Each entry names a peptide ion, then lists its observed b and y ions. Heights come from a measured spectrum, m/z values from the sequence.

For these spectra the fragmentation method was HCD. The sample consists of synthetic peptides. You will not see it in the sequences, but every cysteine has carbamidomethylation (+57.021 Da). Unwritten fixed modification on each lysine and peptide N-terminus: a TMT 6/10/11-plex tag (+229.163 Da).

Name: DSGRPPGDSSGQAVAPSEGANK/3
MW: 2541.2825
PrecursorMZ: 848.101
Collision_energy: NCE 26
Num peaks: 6
466.256 25 y7(2+)
506.256 50 b8(2+)
721.347 25 b13(2+)
770.881 50 b14(2+)
806.400 100 b15(2+)
931.505 75 y7

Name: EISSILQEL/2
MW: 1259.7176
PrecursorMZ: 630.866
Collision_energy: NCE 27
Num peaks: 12
132.102 9 y1
261.145 14 y2
359.213 2 b1
389.203 13 y3
472.297 3 b2
502.287 4 y4
559.329 4 b3
646.361 21 b4
759.445 100 b5
872.529 67 b6
1000.588 35 b7
1129.630 2 b8

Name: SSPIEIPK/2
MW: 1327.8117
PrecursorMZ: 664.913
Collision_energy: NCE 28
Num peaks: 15
317.202 22 b1
376.276 5 y1
404.234 47 b2
463.300 2 y6(2+)
473.328 100 y2
501.287 1 b3
506.816 1 y7(2+)
586.413 22 y3
614.371 10 b4
715.455 11 y4
743.414 35 b5
828.539 5 y5
856.498 34 b6
925.592 20 y6
1012.624 7 y7

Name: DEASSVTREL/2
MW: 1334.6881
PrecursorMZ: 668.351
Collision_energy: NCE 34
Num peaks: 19
132.102 11 y1
261.145 6 y2
345.197 93 b1
417.246 13 y3
474.240 60 b2
496.256 1 y9(2+)
518.293 13 y4
538.283 100 b8(2+)
545.277 35 b3
602.804 55 b9(2+)
617.362 8 y5
632.309 36 b4
704.394 13 y6
719.341 88 b5
791.426 18 y7
818.409 52 b6
862.463 41 y8
919.457 22 b7
991.505 51 y9